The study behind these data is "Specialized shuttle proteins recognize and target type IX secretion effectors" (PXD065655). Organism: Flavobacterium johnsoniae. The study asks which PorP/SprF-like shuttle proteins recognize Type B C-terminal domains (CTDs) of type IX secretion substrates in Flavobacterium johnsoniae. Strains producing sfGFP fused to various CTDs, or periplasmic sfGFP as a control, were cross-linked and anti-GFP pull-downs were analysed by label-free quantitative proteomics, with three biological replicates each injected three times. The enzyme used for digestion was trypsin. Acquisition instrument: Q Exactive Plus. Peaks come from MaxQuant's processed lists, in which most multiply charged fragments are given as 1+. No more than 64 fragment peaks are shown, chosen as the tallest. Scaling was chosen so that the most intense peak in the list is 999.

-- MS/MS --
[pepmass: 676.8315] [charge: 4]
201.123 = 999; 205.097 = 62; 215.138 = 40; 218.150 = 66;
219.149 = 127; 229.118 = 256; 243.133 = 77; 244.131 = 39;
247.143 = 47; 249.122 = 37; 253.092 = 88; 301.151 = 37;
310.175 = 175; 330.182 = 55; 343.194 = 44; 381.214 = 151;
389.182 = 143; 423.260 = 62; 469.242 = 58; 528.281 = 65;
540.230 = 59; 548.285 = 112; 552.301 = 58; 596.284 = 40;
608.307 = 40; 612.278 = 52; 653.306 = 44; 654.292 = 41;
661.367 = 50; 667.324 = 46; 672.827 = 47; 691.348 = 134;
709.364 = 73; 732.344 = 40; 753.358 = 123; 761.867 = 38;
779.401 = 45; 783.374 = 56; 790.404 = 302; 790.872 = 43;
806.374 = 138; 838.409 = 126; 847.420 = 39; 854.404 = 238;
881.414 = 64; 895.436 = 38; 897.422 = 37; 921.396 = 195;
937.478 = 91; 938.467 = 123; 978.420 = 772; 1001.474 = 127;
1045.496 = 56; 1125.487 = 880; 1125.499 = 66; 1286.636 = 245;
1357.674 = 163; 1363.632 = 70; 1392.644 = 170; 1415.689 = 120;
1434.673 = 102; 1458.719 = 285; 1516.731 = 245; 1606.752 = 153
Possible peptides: no confident match